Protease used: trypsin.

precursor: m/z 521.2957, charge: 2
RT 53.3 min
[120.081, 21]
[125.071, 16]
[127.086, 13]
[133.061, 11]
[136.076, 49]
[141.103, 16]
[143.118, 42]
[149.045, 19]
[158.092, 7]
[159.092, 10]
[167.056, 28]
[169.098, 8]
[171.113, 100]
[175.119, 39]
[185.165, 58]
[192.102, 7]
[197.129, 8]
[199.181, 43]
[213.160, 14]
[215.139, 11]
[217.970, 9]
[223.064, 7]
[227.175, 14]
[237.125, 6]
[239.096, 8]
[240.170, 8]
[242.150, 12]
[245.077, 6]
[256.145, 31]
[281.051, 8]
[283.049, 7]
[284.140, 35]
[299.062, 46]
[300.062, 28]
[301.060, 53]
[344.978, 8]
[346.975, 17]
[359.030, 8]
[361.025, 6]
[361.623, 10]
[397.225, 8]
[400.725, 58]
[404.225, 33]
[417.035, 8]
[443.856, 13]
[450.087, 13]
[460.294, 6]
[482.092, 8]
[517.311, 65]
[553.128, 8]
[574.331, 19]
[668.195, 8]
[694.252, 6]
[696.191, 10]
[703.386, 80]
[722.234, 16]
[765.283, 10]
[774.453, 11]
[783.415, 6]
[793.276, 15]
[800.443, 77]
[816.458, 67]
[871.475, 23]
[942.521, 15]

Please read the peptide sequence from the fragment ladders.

The neutral mass calculated from the precursor m/z 521.2957 and charge 2+ is 1040.577 Da.

y series (read from the C-terminus; start 19.018, water plus a proton):
y1 175.119: +156.101 = R
y3 404.225: +229.106 = possibly Q + T (order not shown)
y4 517.311: +113.086 = L/I
y5 703.386: +186.075 = W
y6 800.443: +97.057 = P
y7 871.475: +71.032 = A
y8 942.521: +71.046 = A
Last y ion to MH+: 99.06 = V

Series: b; read from: N-terminus; start: a proton (1.007):
b2 171.113: +170.106 = possibly A + V, or G + L/I (order not shown)
b3 242.150: +71.037 = A

Together the steps give VAAPWL<229.106>R, with each open stretch written as its mass. L stands for leucine or isoleucine, which have the same mass.

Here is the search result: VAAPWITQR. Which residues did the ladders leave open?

The gap of 229.106 is TQ, calculated 229.106.
Total: 1040.577 Da calculated, 1040.577 Da from the precursor.

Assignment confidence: 99%
Peak annotations:
a2 143.118
y1-NH3 158.092
imm(W) 159.092
b2 171.113
y1 175.119
b3 242.150
int. PWI 397.225
y6++ 400.725
y3 404.225
y4 517.311
y5 703.386
y6-NH3 783.415
y6 800.443
y7 871.475
y8 942.521